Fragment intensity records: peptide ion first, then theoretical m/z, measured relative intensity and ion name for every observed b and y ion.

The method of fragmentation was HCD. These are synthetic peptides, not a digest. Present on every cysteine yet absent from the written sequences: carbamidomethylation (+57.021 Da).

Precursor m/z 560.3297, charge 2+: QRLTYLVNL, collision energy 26
132.102 = 59 <y1>
246.145 = 460 <y2>
285.167 = 15 <b2>
331.685 = 25 <b5²⁺>
345.213 = 59 <y3>
388.227 = 159 <b6²⁺>
398.251 = 11 <b3>
437.761 = 108 <b7²⁺>
458.297 = 9 <y4>
494.782 = 48 <b8²⁺>
499.299 = 39 <b4>
662.362 = 226 <b5>
775.446 = 688 <b6>
874.515 = 999 <b7>
988.557 = 142 <b8>

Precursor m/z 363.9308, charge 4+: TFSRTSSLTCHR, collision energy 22
175.119 = 75 <y1>
236.608 = 26 <y3²⁺>
249.123 = 39 <b2>
287.132 = 125 <y4²⁺>
312.178 = 123 <y2>
343.674 = 24 <y5²⁺>
373.189 = 26 <y9³⁺>
402.200 = 999 <y10³⁺>
440.730 = 35 <b8²⁺>
451.223 = 682 <y11³⁺>
472.209 = 236 <y3>
573.256 = 287 <y4>
767.368 = 21 <b7>

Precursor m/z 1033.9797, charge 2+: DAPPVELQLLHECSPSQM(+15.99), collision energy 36
166.053 = 315 <y1>
187.071 = 92 <b2>
284.124 = 145 <b3>
294.112 = 238 <y2>
381.144 = 119 <y3>
381.177 = 43 <b4>
478.197 = 999 <y4>
480.245 = 36 <b5>
565.229 = 179 <y5>
609.288 = 113 <b6>
722.372 = 72 <b7>
725.259 = 43 <y6>
850.430 = 92 <b8>
887.427 = 24 <b16²⁺>
940.948 = 260 <y16²⁺>
963.515 = 63 <b9>
991.361 = 134 <y8>
1076.599 = 25 <b10>
1104.445 = 45 <y9>
1213.658 = 30 <b11>
1217.529 = 42 <y10>
1342.700 = 29 <b12>
1345.588 = 22 <y11>

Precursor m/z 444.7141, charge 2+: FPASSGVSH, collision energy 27
156.077 = 149 <y1>
200.103 = 1 <y4²⁺>
243.109 = 106 <y2>
245.128 = 108 <b2>
287.135 = 2 <y6²⁺>
316.166 = 39 <b3>
322.654 = 3 <y7²⁺>
342.177 = 8 <y3>
371.180 = 999 <y8²⁺>
399.199 = 32 <y4>
403.198 = 13 <b4>
486.231 = 65 <y5>
490.230 = 4 <b5>
547.251 = 4 <b6>
573.263 = 215 <y6>
644.300 = 370 <y7>
646.320 = 10 <b7>
733.352 = 13 <b8>
741.353 = 127 <y8>

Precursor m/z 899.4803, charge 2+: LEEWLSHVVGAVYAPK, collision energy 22
244.166 = 865 <y2>
315.203 = 127 <y3>
478.266 = 140 <y4>
558.256 = 200 <b4>
671.340 = 203 <b5>
713.896 = 682 <y13²⁺>
778.417 = 681 <y14²⁺>
804.461 = 371 <y8>
895.431 = 140 <b7>
994.499 = 221 <b8>
1040.589 = 208 <y10>
1093.568 = 408 <b9>
1127.621 = 724 <y11>
1240.705 = 350 <y12>
1320.695 = 196 <b12>
1554.795 = 999 <b14>

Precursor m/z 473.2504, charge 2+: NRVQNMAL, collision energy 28
132.102 = 475 <y1>
203.139 = 270 <y2>
271.151 = 41 <b2>
306.664 = 255 <b5²⁺>
334.180 = 330 <y3>
370.220 = 40 <b3>
372.185 = 138 <b6²⁺>
416.229 = 69 <y7²⁺>
498.278 = 157 <b4>
612.321 = 999 <b5>
743.362 = 725 <b6>
814.399 = 518 <b7>

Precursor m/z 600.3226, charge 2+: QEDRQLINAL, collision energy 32
132.102 = 332 <y1>
203.139 = 395 <y2>
258.108 = 117 <b2>
317.182 = 140 <y3>
329.151 = 229 <b5²⁺>
385.693 = 268 <b6²⁺>
442.235 = 131 <b7²⁺>
499.257 = 167 <b8²⁺>
529.237 = 142 <b4>
534.775 = 132 <b9²⁺>
657.295 = 334 <b5>
770.379 = 999 <b6>
827.510 = 39 <y7>
883.463 = 955 <b7>
942.537 = 180 <y8>
997.506 = 500 <b8>
1068.543 = 157 <b9>
1071.579 = 78 <y9>

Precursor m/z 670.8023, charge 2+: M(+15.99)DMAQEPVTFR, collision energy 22
175.119 = 87 <y1>
263.070 = 575 <b2>
322.187 = 164 <y2>
394.110 = 888 <b3>
423.235 = 254 <y3>
465.147 = 405 <b4>
539.771 = 65 <y9²⁺>
593.206 = 307 <b5>
619.356 = 999 <y5>
722.248 = 293 <b6>
748.399 = 615 <y6>
876.457 = 745 <y7>
918.370 = 55 <b8>
947.495 = 800 <y8>
1078.535 = 272 <y9>

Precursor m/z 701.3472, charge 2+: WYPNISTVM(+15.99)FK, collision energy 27
147.113 = 23 <y1>
294.181 = 24 <y2>
350.150 = 148 <b2>
441.217 = 62 <y3>
526.776 = 999 <y9²⁺>
540.285 = 25 <y4>
608.308 = 120 <y10²⁺>
641.333 = 52 <y5>
674.330 = 17 <b5>
728.365 = 231 <y6>
841.449 = 119 <y7>
955.492 = 92 <y8>
1052.544 = 874 <y9>
1215.608 = 27 <y10>

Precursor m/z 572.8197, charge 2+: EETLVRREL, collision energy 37
132.102 = 438 <y1>
259.092 = 470 <b2>
360.140 = 338 <b3>
417.246 = 350 <y3>
442.751 = 554 <b7²⁺>
443.777 = 716 <y7²⁺>
507.272 = 999 <b8²⁺>
508.298 = 319 <y8²⁺>
886.547 = 235 <y7>